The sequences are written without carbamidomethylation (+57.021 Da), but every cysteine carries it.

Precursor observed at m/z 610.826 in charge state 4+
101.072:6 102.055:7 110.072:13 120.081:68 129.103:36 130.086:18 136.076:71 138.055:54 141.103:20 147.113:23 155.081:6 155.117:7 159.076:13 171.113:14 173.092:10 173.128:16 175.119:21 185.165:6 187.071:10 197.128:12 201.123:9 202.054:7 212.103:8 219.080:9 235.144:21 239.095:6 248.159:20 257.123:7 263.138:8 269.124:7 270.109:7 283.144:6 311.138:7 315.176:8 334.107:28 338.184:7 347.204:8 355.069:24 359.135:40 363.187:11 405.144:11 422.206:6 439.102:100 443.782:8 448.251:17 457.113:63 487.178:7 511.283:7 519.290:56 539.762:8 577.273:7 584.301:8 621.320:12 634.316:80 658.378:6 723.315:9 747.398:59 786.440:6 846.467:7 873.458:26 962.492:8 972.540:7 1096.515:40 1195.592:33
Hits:
1) SLHDKLDTDAVLGAGTVLDATTAR [90%]
Modified residues: none
Cleavages seen: 11 of 23
Source protein: 2-dehydro-3-deoxyphosphogluconate aldolase/4-hydroxy-2-oxoglutarate aldolase (eda, A0A0B7GWT3)
Location: 57-80
Neutral mass: 2439.275 Da
Order taken from the database: S1-L2, D4-A10, L12-T16, T22-A23
Assignments: 175.119 (y1); 347.204 (y3); 448.251 (y4); 519.290 (y5); 634.316 (y6); 747.398 (y7); 846.467 (y8); 201.123 (b2); 338.184 (b3); 1096.515 (b10); 1195.592 (b11); 539.762 (b10-H2O 2+); 173.128 (a2); 110.072 (immonium H)

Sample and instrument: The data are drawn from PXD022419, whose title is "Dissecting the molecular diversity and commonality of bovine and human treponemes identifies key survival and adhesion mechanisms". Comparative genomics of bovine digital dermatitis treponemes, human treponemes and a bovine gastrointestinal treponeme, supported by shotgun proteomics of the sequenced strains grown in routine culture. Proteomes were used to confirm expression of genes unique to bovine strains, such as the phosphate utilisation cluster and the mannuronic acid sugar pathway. Conditions of this sample: material: cell pellet. Proteins were digested with trypsin. These spectra were measured on Q Exactive.